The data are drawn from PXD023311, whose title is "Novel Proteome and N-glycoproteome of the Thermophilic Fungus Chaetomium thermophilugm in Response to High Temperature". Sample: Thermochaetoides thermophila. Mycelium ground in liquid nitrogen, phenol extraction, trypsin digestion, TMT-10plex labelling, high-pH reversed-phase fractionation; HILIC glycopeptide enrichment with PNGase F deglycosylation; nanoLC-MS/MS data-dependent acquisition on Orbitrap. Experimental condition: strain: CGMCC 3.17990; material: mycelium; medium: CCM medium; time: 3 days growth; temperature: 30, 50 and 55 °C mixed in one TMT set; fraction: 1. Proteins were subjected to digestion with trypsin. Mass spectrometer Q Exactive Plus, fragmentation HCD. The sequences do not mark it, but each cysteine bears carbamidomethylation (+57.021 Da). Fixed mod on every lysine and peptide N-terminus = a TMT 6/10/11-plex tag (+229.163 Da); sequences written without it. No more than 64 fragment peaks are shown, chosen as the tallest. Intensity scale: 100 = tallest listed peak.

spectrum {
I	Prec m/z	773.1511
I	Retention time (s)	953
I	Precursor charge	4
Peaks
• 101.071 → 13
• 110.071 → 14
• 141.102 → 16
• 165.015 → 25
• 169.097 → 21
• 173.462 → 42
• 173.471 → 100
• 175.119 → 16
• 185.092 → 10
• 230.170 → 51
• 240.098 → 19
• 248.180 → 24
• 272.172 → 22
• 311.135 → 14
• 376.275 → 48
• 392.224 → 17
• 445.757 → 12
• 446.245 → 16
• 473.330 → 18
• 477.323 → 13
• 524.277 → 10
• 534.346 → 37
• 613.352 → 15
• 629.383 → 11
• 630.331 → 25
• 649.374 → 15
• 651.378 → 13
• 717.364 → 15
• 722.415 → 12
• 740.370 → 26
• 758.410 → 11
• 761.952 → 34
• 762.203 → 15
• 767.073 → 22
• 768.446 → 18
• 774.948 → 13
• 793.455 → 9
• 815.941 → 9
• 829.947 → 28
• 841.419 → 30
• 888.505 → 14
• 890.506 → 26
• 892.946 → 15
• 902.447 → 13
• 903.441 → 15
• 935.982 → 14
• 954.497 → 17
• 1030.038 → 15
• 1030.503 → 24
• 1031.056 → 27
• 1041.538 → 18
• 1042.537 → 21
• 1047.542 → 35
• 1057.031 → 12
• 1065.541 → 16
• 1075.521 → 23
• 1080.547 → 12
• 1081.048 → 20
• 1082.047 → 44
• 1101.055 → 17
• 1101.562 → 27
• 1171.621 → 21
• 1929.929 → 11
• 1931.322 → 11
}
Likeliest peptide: ESPSSQGQPSSKPDTSAAPAAN[Deamidated]GTK via the M+1 peak
Estimated confidence: fairly high, 90%
Next best: n/a
PTMs: deamidation on N22 | Elemental formula: C121[13C]12H217N32[15N]3O48 | Matched intensity: 30% | Bonds covered: 13 of 24 | Neutral mass: 3088.575 Da (M+1 peak) | Residues the ladder does not order: E1-S2, P3-S4, Q6-G7, P9-K12, P13-D14, T15-A17, P19-A21
Identified fragments:
m/z 230.170: cleaved tag
m/z 376.275: y1
m/z 534.346: y3
m/z 829.947: b12++
m/z 1101.562: b18++ 13C
m/z 630.331: b4
m/z 1030.503: b8
m/z 1101.055: b18++
m/z 446.245: b2
m/z 1065.541: b17++
m/z 717.364: b5
m/z 649.374: y4
m/z 935.982: b14++
m/z 888.505: y7
m/z 477.323: y2
m/z 902.447: b7
m/z 101.071: imm Q
m/z 1057.031: b17-NH3++
m/z 629.383: int PSSK